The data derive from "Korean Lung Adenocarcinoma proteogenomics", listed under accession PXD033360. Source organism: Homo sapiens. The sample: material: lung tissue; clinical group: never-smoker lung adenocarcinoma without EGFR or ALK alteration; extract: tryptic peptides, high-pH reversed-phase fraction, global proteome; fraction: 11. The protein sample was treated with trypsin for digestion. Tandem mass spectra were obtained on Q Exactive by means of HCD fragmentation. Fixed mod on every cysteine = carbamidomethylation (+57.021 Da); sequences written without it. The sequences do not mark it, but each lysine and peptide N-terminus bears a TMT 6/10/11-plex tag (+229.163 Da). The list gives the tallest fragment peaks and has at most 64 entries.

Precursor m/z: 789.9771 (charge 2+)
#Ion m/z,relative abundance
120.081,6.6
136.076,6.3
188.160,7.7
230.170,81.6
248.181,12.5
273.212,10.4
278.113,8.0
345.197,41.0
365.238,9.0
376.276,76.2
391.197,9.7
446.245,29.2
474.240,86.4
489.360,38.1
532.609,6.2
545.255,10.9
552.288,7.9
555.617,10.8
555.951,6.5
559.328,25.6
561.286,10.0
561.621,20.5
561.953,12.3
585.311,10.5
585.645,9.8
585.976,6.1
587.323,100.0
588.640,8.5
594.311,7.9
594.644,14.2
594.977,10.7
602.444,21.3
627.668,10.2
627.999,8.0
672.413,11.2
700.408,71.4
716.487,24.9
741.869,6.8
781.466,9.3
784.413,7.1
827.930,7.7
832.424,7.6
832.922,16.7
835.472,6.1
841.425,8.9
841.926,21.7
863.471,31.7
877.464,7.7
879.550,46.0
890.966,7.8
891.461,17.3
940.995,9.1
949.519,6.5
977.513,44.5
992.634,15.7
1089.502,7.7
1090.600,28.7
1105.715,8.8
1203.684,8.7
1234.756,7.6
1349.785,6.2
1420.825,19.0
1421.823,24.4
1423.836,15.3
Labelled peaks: y1 +K (376.276) | y2 +L (489.360) | y3 +L (602.444) | y4 +N (716.487) | y5 +Y (879.550) | y6 +I (992.634) | y7 +L (1105.715) | y8 +Q[+0.9840] (1234.756) | b1 +D (345.197) | b2 +Q[+0.9840] (474.240) | b3 +L (587.323) | b4 +I (700.408) | b5 +Y (863.471) | b6 +N (977.513) | b7 +L (1090.600) | b8 +L (1203.684) | a2 (446.245) | a3 (559.328) | a4 (672.413) | a5 (835.472) | a6 (949.519) | parent-NH3++ (781.466) | YN internal (278.113) | IYN internal (391.197) | Y immonium (136.076) | intact tag (230.170)
Suggested sequence: DQ[+0.9840]LIYNLLK
ID confidence: very strong
Modified residues: deamidation on Q2
Formula: C68[13C]8H125N13[15N]2O20
Mass error: -2.4 ppm
Matched intensity: 67%
Bonds covered: 8 of 8
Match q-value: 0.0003
Species: Homo sapiens
Order taken from the database: none